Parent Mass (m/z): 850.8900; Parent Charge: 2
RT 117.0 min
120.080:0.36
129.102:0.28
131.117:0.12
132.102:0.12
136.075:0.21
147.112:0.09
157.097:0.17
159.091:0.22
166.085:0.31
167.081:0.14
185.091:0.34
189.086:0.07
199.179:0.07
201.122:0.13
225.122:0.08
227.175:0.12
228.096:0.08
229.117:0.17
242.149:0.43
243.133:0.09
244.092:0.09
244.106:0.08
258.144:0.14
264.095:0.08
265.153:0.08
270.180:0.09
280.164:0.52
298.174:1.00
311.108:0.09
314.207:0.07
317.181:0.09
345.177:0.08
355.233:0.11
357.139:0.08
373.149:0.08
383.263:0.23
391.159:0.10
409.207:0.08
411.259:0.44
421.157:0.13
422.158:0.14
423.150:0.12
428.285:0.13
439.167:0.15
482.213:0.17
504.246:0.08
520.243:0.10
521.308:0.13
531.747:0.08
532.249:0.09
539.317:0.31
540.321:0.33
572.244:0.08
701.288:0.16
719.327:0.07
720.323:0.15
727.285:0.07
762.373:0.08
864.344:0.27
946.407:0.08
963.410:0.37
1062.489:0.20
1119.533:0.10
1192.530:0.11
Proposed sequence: WGEAGAEYVVESTGVF
Posterior probability: 99%
Other candidates: none close
Calculated mass: 1699.7730 Da
Mass error: -4.4 ppm
Bonds covered: 9 of 15
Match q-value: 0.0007
Neutral mass: 1699.765 Da
Order not fixed by the main ion series: W1-G2, A4-A6, E11-G14
Peak annotations: 166.085 = y1 | 265.153 = y2 | 244.106 = b2 | 373.149 = b3 | 572.244 = b6 | 701.288 = b7 | 864.344 = b8 | 963.410 = b9 | 1062.489 = b10 | 258.144 = internal-TGV | 345.177 = internal-STGV | 120.080 = Imm-F | 136.075 = Imm-Y | 159.091 = Imm-W

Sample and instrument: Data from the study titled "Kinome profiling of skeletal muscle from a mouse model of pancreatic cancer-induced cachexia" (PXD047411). Source species: Mus musculus. Sample details: strain: C57BL/6J; material: quadriceps muscle; extract: multiplexed kinase inhibitor bead enrichment. For digestion, trypsin was used. Tandem mass spectra were obtained on Q Exactive HF by means of HCD fragmentation.